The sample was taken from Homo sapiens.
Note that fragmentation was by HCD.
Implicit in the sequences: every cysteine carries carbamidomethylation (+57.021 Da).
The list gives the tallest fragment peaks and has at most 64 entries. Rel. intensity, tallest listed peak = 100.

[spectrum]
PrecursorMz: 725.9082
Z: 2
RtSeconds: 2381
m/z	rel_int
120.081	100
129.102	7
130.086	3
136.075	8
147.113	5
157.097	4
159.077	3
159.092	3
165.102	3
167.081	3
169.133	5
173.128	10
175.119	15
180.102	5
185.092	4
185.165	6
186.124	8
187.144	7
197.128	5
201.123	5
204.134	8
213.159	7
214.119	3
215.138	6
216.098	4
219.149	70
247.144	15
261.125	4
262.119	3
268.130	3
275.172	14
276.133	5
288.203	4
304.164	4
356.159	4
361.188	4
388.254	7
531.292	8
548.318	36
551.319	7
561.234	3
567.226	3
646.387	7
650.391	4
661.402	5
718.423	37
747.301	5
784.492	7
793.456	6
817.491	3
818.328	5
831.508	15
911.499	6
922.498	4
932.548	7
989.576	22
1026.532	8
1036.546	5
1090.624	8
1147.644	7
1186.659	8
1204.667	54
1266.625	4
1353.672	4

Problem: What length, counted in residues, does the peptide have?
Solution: Peptide length = 14 residues.

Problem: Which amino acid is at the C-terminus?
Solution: Arginine (R)

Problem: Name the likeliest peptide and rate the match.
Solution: FVGGTGTLGLPYLR
Estimated confidence: almost certain
Lower-ranked matches: -

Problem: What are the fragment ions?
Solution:
175.119 y1+
288.203 y2+
548.318 y4+
661.402 y5+
718.423 y6+
831.508 y7+
932.548 y8+
989.576 y9+
1090.624 y10+
1147.644 y11+
1204.667 y12+
247.144 b2+
304.164 b3+
361.188 b4+
531.292 y4-NH3+
1186.659 y12-H2O+
219.149 a2+
129.102 int. VG-CO
157.097 int. VG
159.077 int. GT
187.144 int. TL-CO
197.128 int. TL-H2O
214.119 int. VGG
215.138 int. TL
216.098 int. GGT
261.125 int. PY
120.081 immonium F
136.075 immonium Y

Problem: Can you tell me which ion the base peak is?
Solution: That's immonium F at m/z 120.081, in other words the immonium ion of phenylalanine.

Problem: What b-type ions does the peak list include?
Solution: b2, b3 and b4.

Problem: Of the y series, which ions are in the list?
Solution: y1, y2, y4, y5, y6, y7, y8, y9, y10, y11 and y12.

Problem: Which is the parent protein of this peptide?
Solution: Chondroitin sulfate proteoglycan 4 (CSPG4, Q6UVK1), residues 147 to 160.